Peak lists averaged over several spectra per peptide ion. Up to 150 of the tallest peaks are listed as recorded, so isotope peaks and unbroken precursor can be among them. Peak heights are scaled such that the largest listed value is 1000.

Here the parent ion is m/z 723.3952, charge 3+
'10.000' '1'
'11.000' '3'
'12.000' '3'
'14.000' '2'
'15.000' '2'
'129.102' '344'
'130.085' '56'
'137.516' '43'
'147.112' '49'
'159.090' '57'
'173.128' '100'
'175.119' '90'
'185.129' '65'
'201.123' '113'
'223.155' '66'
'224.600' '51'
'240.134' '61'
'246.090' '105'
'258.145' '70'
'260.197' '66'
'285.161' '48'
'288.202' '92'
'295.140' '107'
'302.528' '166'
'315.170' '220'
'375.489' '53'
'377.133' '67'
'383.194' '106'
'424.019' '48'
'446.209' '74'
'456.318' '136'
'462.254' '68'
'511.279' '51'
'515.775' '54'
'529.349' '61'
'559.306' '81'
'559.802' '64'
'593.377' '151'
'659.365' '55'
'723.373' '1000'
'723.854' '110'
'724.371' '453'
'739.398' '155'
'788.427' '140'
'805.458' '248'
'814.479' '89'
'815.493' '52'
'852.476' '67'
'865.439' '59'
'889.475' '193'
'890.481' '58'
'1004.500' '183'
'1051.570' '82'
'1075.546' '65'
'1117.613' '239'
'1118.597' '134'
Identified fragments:
| m/z | ion |
|---|---|
| 129.10 | y1-H2O |
| 130.09 | y1-NH3 |
| 147.11 | y1 |
| 201.12 | a2 |
| 260.20 | y2 |
| 383.19 | internal-PEGV |
| 456.32 | y4 |
| 462.25 | b9 2+ |
| 559.31 | y10 2+ |
| 559.80 | y10 2+ isotope |
| 593.38 | y5 |
| 739.40 | b7 |
| 805.46 | y7 |
| 852.48 | b8 |
| 1051.57 | b10 |
| 1117.61 | y10 |
Plausible peptides:
#1 VEKPEGVIAQPSQPDHPVIK, 90%
Formula: C97H158N26O30; Matched intensity: 32%; Order not fixed by the main ion series: V1-V7, P11-Q13, P14-D15, P17-V18

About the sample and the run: Sample organism: Escherichia coli. Fragmentation used: HCD.